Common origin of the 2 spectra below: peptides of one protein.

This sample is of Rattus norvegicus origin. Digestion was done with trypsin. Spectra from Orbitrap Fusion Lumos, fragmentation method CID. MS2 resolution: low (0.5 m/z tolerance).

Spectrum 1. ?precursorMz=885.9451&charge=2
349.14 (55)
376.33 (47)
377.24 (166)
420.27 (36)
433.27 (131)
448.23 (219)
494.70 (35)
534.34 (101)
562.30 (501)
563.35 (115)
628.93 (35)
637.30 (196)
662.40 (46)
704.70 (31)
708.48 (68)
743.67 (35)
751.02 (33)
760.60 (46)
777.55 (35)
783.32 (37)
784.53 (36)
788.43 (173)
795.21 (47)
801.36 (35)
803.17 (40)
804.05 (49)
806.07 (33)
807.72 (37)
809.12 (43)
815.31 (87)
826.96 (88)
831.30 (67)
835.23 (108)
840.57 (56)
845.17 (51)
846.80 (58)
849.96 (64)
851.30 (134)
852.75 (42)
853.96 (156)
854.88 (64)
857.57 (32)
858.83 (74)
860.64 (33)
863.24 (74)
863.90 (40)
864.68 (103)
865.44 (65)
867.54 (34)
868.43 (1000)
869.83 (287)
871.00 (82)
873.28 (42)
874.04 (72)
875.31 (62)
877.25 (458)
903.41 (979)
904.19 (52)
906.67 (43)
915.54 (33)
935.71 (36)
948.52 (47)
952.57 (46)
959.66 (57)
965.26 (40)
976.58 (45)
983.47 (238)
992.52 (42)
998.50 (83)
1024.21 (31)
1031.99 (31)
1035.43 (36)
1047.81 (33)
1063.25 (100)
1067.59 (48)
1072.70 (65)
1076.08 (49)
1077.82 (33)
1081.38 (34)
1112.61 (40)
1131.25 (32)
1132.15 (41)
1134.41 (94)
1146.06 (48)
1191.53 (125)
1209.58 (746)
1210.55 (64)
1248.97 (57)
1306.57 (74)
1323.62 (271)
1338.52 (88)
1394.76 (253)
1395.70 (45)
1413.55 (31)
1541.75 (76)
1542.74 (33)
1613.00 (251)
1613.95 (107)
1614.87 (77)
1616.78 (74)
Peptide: (tmt)-FANPEDC(cam)AGFGK(tmt), probability 99%
Labelled peaks:
ion	m/z
y6	868.43
b6	903.41
y9	1209.58
b3	562.30
precursor-H2O++	877.25
y10	1323.62
y11	1394.76
y7	983.47
b2	448.23
y4	637.30
b5	788.43
b1	377.24
y2	433.27
b9	1191.53
a3	534.34
b8	1134.41
b10	1338.52
y10-NH3	1306.57
y5	708.48
y9 iso1	1210.55
a1	349.14
y1	376.33
y8	1112.61
a2	420.27
a7	1035.43

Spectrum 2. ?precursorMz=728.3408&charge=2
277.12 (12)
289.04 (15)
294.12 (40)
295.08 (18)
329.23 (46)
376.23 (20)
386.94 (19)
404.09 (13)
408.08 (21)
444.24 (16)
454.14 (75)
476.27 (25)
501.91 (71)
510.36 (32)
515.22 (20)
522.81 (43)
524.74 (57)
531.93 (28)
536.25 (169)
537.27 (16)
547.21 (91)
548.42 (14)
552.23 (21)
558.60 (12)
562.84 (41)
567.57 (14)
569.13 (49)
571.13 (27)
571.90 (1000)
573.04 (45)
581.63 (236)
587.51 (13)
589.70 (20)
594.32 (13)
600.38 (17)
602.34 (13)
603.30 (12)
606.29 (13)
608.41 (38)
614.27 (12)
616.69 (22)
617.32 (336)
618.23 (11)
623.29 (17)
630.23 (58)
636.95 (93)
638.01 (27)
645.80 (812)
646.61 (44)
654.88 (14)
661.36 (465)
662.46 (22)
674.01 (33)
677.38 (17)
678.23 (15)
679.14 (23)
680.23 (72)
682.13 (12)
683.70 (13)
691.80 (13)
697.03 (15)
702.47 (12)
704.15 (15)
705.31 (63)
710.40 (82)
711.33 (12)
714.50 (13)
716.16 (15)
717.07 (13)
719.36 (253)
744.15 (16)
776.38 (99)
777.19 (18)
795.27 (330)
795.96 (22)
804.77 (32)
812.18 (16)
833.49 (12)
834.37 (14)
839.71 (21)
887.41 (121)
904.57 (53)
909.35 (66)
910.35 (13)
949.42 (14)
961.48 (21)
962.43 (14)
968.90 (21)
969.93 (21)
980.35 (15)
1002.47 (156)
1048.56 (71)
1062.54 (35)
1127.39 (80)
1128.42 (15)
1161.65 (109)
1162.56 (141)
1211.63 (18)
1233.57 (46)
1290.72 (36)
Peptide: (tmt)-VFANPEDC(cam)AGF, probability 99%
Labelled peaks:
ion	m/z
b4	661.36
y7	795.27
precursor-H2O++	719.36
b7	1002.47
b8	1162.56
b6	887.41
b3	547.21
y10	1127.39
y4	454.14
y6-H2O	680.23
y8	909.35
y5	569.13
b1	329.23
b9	1233.57
y3	294.12
b2	476.27
b4 iso1	662.46
y10 iso1	1128.42
y8 iso1	910.35

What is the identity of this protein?
Microsomal glutathione S-transferase 1 (Mgst1, P08011).

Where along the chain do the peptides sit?
VFANPEDCAGF (43-53), FANPEDCAGFGK (44-55).

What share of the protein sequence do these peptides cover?
The peptides include 13 of the 155 residues of the protein (8%).